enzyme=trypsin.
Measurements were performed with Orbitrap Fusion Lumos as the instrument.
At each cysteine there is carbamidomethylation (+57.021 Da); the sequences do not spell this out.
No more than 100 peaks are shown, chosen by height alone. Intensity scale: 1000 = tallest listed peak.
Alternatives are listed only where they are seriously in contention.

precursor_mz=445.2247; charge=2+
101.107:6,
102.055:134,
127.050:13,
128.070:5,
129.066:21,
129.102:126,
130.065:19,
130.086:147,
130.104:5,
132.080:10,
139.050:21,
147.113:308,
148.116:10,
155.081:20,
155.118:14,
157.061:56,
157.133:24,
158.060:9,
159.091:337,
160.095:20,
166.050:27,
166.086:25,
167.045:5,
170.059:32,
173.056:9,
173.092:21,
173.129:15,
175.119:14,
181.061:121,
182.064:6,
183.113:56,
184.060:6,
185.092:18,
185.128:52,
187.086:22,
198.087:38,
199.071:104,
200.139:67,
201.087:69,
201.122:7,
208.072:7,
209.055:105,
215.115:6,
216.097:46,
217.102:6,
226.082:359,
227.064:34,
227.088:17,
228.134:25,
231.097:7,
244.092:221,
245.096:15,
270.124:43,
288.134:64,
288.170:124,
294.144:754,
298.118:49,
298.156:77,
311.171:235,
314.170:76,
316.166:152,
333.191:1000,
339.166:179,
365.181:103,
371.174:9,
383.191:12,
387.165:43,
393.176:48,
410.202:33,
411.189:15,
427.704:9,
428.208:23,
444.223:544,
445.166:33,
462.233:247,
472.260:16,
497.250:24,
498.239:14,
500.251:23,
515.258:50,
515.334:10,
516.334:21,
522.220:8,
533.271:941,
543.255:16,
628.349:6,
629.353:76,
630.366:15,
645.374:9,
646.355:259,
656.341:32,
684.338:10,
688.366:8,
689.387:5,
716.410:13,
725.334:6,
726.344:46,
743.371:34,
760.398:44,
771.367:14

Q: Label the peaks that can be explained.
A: y1 = 147.11, y2 = 333.19, y3 = 462.23, y4 = 533.27, y5 = 646.36, y6 = 760.40, b2 = 244.09, b4 = 428.21, y1-H2O = 129.10, y1-NH3 = 130.09, y2-NH3 = 316.17, y3-H2O = 444.22, y4-H2O = 515.26, y5-H2O = 628.35, y6-NH3 = 743.37, b2-H2O = 226.08, b2-NH3 = 227.06, b3-H2O = 339.17, b4-H2O = 410.20, b4-NH3 = 411.19, a1 = 102.06, a2 = 216.10, IA-CO internal = 157.13, AE-CO internal = 173.09, IA internal = 185.13, NI-CO internal = 200.14, AE internal = 201.09, NI internal = 228.13, IAE internal = 314.17, AEW internal = 387.17, IAEW internal = 500.25, imm K = 101.11, imm W = 159.09, y1-H2O isotope = 130.10, y1 isotope = 148.12, imm W isotope = 160.10, a2 isotope = 217.10, b2 isotope = 245.10

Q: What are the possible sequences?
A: ENIAEWK (confidence 0.99)